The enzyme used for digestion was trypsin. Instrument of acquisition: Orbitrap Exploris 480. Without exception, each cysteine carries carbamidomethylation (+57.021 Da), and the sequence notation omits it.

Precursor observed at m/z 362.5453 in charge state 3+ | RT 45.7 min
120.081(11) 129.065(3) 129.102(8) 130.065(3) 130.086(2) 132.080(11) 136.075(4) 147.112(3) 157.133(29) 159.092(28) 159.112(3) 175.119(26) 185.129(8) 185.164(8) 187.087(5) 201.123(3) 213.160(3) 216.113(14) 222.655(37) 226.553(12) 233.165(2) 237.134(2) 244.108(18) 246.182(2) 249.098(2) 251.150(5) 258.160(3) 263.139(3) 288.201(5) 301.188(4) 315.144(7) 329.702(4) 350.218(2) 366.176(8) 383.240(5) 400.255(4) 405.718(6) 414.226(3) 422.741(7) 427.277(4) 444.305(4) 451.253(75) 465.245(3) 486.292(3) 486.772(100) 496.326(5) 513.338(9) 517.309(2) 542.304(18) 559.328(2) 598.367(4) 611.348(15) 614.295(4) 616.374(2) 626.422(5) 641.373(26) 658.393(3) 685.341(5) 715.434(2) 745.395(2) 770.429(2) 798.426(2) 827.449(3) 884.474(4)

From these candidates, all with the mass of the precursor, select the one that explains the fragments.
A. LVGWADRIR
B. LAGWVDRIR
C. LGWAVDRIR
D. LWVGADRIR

LAGWVDRIR, option B. b and y ions matched in the spectrum: 8 for A, 12 for B, 9 for C and 7 for D.

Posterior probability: 99%
Annotated peaks:
129.07 → int. AG
157.13 → a2
159.09 → immonium W
175.12 → y1
185.13 → b2
216.11 → int. GW-28
222.66 → y3^2
244.11 → int. GW
288.20 → y2
315.14 → int. AGW
329.70 → y5^2
414.23 → y6-17^2
422.74 → y6^2
427.28 → y3-17
444.31 → y3
451.25 → y7^2
486.77 → y8^2
542.30 → y4-17
559.33 → y4
641.37 → y5-17
658.39 → y5
770.43 → a7
798.43 → b7
827.45 → y6-17
884.47 → y7-17